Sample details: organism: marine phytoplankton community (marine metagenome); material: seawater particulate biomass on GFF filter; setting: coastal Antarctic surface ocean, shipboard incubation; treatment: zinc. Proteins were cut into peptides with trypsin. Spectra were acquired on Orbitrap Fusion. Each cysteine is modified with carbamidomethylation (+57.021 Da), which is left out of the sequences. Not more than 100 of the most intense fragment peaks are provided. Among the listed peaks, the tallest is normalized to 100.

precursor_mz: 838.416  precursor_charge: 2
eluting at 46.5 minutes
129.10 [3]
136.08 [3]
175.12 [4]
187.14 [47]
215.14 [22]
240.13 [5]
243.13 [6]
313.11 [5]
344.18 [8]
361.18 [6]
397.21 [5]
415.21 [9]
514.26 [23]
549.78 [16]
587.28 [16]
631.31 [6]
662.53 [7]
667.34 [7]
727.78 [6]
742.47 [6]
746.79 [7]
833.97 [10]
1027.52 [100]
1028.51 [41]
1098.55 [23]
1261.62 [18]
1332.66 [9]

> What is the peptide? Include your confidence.
TIEAYAPSQKPEGER
How sure: near certain
Other candidates: none found

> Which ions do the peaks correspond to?
y9+ 1027.52
a2+ 187.14
y9++ 514.26
y10+ 1098.55
b2+ 215.14
y11+ 1261.62
y10++ 549.78
y5+ 587.28
b4+ 415.21
y12+ 1332.66
b3+ 344.18
int(PSQKPE) 667.34
y3+ 361.18
y11++ 631.31
int(IE) 243.13
b4-H2O+ 397.21
y1+ 175.12
Y immonium 136.08

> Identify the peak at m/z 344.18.
The peak at m/z 344.18 is b3+: the first 3 residues (TIE), charge 1+.